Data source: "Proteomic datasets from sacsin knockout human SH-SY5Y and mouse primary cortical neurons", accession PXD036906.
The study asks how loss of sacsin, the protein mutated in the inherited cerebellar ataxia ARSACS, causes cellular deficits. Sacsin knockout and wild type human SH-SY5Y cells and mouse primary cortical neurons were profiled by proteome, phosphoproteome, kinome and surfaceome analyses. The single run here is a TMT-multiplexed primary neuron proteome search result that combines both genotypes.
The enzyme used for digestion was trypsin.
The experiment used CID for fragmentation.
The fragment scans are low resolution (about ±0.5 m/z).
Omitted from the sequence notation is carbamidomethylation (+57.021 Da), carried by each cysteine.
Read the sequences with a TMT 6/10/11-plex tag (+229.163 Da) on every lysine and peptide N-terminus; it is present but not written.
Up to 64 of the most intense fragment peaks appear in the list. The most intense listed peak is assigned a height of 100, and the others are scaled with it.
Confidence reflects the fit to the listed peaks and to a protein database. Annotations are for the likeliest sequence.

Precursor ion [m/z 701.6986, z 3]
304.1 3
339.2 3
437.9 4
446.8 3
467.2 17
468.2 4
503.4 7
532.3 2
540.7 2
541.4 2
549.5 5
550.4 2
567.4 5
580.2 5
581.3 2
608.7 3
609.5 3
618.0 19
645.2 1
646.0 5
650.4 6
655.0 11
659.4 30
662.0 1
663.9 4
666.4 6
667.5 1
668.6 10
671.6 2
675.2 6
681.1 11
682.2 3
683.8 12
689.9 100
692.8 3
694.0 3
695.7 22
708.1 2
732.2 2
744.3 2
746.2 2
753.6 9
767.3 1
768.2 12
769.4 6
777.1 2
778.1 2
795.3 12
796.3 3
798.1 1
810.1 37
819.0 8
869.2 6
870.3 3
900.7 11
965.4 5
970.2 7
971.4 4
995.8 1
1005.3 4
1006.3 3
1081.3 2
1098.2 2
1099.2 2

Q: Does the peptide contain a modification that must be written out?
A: No modifications to list.

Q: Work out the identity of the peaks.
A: y2+ at 304.1 | y3+ at 467.2 | y3+ isotope at 468.2 | y9++ at 549.5 | b8++ at 567.4 | y4+ at 580.2 | y4+ isotope at 581.3 | b9++ at 618.0 | y11++ at 655.0 | b10-H2O++ at 659.4 | b10++ at 668.6 | y5+ at 681.1 | y5+ isotope at 682.2 | precursor-H2O+++ at 695.7 | y6+ at 768.2 | y6+ isotope at 769.4 | b5+ at 795.3 | b5+ isotope at 796.3 | b13-H2O++ at 810.1 | b13++ at 819.0 | y7+ at 869.2 | y7+ isotope at 870.3 | b14++ at 900.7 | y8+ at 970.2 | y8+ isotope at 971.4 | b7+ at 1005.3

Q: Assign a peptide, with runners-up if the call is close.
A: YDLSSPIQTTSTLYER (confident, 99%)